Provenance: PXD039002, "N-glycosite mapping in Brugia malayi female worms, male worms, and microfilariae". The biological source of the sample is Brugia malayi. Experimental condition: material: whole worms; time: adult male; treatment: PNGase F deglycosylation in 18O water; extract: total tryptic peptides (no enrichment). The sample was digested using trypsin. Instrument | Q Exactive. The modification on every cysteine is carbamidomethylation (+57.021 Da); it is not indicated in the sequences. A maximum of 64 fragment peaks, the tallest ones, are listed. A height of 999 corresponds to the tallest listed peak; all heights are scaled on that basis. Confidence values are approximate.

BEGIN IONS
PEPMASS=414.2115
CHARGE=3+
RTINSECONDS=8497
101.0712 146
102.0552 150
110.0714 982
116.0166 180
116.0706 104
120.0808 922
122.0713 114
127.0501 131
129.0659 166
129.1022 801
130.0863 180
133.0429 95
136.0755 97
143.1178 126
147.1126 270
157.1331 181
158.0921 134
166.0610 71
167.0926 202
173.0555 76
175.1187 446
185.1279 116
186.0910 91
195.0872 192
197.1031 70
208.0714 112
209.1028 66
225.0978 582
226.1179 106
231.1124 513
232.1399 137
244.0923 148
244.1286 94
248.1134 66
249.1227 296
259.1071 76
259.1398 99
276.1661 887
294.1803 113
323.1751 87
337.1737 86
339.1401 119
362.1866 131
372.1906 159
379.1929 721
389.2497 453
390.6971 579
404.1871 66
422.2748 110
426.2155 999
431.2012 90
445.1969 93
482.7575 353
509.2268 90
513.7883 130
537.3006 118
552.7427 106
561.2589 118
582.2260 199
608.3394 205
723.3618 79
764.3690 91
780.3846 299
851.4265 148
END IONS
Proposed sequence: EFLAGDADKFK [99%]
Mods: none
Chemical formula: C57H85N13O18
Monoisotopic mass: 1239.6136 Da
Mass error: -0.7 ppm
Share of listed intensity explained: 41%
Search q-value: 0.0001
Measured neutral mass: 1239.613 Da
What each peak is: 426.2155: y8++; 120.0808: F immonium; 129.1022: y1-H2O+; 390.6971: y7++; 482.7575: y9++; 780.3846: y7+; 249.1227: a2+; 147.1126: y1+; 608.3394: y5+; 130.0863: y1-NH3+; 372.1906: b3-H2O+; 102.0552: a1+; 244.0923: int(AGD); 851.4265: y8+; 362.1866: y6++; 537.3006: y4+; 294.1803: y2+; 422.2748: y3+; 723.3618: y6+; 259.1071: b2-H2O+
Probably co-isolated: SHNQDLGHAGSCLTR, 4+, precursor 413.94. Ions: 175.1187: y1+; 225.0978: b2+; 276.1661: y2+; 339.1401: b3+; 389.2497: y3+; 582.2260: b5+; 764.3690: y7+